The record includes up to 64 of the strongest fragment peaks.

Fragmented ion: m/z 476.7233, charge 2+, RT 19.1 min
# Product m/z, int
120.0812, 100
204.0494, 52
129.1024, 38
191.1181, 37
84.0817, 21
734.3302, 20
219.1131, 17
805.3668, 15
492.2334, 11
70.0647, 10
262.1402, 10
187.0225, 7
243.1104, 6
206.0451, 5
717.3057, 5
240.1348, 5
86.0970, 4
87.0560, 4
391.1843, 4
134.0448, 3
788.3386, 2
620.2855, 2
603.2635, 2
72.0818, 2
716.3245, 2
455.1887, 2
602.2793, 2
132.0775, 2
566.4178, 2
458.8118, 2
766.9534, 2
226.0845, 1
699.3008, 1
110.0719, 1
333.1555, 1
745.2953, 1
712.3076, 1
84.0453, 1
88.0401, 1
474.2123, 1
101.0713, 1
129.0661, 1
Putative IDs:
1. FANQTEKD	very strong
Mods: none | Theoretical neutral mass: 951.4298 Da | Mass error: +2.4 ppm | Backbone bonds with an ion: 7 of 7 | Measured neutral mass: 951.432 Da
Peak assignments: 120.08: imm(F); 191.12: a2; 84.08: imm(K-NH3); 734.33: y6; 219.11: b2; 805.37: y7; 492.23: y4; 262.14: y2; 243.11: NQ internal; 717.31: y6-NH3; 87.06: imm(N); 391.18: y3; 134.04: y1; 788.34: y7-NH3; 620.29: y5; 603.26: y5-NH3; 716.32: y6-H2O; 602.28: y5-H2O; 333.16: b3; 84.05: imm(E-H2O); 88.04: imm(D); 474.21: y4-H2O; 101.07: imm(Q)

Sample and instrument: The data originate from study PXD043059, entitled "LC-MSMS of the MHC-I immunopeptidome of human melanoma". The sample was sourced from Homo sapiens. The sample: extract: MHC class I immunoprecipitated peptides. There was no protease digestion in this experiment. Instrument: orbitrap.